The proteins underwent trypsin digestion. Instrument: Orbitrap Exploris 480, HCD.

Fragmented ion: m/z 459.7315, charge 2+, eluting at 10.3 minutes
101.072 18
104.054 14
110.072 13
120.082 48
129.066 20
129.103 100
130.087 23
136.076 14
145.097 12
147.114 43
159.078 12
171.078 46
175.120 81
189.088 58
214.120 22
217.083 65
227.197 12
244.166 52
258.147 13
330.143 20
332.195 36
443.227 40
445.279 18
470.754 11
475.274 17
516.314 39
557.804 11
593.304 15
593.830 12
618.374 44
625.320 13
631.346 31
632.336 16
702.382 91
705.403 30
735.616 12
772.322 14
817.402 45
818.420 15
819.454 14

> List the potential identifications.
{"TDADALGQK": "99%"}

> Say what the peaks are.
m/z 129.10: y1-18
m/z 702.38: y7
m/z 217.08: b2
m/z 189.09: a2
m/z 817.40: y8
m/z 147.11: y1
m/z 516.31: y5
m/z 332.20: y3
m/z 631.35: y6
m/z 130.09: y1-17
m/z 445.28: y4
m/z 101.07: imm(Q)
m/z 258.15: y2-17

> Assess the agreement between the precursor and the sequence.
From the calculated m/z, 459.7300, an error of +3.3 ppm follows.

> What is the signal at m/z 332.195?
The signal at m/z 332.195 corresponds to y3, namely the last 3 residues (GQK), charge 1+.